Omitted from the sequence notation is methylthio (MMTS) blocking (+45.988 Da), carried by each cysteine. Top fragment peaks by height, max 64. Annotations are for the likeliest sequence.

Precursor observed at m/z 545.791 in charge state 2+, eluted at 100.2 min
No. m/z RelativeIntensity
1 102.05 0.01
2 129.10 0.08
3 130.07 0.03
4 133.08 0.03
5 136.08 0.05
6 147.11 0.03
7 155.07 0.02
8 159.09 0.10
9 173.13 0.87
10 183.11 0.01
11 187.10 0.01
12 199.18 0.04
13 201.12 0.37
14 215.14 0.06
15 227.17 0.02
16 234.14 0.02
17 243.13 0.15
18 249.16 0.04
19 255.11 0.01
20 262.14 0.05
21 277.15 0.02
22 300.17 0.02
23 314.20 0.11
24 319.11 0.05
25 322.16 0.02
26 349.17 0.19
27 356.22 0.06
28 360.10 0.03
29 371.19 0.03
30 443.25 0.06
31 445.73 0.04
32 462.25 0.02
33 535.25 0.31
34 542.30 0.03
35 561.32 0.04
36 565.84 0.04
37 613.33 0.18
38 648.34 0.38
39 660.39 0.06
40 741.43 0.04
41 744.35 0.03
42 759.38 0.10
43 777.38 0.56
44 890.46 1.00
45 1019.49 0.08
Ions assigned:
y6: 777.38
y5: 648.34
y4: 535.25
y3: 349.17
imm W: 159.09
y1-H2O: 129.10
b2: 215.14
b4: 443.25
y2: 262.14
y1: 147.11
imm E: 102.05
Possible identities: {"TLVEIWSDK": 0.99}
Theoretical neutral mass: 1089.5706 Da
Matched intensity: 33%
Cleavages seen: 7 of 8
Peptide ends: one end was not made by the enzyme
Order taken from the database: T1-L2

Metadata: The proteins underwent trypsin digestion. Instrument of acquisition: LTQ Orbitrap Elite.